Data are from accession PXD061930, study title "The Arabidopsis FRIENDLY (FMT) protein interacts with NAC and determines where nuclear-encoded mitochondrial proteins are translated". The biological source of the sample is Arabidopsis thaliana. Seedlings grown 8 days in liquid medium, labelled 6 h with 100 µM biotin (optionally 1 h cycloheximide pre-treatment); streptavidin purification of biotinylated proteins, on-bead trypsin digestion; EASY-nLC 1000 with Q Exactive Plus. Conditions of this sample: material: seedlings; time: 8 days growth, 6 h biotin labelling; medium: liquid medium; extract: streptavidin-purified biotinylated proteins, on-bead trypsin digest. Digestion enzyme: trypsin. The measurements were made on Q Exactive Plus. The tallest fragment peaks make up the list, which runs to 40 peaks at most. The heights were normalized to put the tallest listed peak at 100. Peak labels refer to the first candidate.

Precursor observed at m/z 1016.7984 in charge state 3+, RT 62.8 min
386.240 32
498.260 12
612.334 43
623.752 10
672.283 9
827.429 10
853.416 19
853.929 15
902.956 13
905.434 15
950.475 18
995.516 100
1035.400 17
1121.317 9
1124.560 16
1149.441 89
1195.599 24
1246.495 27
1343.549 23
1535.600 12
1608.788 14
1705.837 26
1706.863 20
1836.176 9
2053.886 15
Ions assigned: y4 (386.24), y10²⁺ (498.26), y6 (612.33), b13²⁺ (623.75), b14²⁺ (672.28), y8 (827.43), y17²⁺ (853.42), y19²⁺ (950.48), y10 (995.52), b10 (1035.40), y11 (1124.56), b12 (1149.44), y12 (1195.60), b13 (1246.50), b14 (1343.55), y16 (1608.79), y17 (1705.84), b21 (2053.89)
Sequences that fit:
1. DYESSHSTGAGGPPPPTSQAEPASQPEPAAK (0.90)
PTMs: none
Calculated mass: 3047.3745 Da
Precursor error: -0.4 ppm
Backbone bonds with an ion: 11 of 30
Measured neutral mass: 3047.373 Da
Order taken from the database: D1-A10, P16-Q19, P22-A23, S24-Q25, P26-E27, P28-K31